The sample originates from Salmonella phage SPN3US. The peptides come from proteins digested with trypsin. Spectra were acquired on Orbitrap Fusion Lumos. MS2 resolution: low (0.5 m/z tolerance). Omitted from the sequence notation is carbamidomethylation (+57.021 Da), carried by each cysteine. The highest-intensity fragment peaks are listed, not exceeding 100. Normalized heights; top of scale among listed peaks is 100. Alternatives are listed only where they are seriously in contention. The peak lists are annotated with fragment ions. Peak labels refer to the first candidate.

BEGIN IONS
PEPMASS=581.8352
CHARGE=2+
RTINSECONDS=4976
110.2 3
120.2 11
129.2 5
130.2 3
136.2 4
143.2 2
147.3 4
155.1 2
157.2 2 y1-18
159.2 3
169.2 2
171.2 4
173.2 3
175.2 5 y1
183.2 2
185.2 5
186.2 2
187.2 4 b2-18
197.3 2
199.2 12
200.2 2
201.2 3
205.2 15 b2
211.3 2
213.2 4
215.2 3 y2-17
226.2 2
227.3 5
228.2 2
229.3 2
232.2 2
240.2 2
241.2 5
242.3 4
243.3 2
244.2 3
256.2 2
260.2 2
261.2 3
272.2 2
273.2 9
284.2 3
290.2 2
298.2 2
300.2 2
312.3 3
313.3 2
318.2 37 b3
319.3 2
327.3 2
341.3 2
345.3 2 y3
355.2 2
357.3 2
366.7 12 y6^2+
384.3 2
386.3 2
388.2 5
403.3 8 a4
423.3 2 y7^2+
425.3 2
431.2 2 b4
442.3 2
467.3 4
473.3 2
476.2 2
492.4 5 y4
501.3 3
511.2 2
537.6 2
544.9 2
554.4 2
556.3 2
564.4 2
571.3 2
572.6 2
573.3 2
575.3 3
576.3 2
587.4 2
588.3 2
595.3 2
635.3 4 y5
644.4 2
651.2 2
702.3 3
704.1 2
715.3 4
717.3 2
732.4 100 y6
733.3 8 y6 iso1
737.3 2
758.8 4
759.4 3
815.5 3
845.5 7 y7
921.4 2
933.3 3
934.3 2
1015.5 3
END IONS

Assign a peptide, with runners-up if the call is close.
FGLIPE(+14.02)FIGR [very likely, 90%]

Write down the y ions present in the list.
y1, y3, y4, y5, y6 and y7.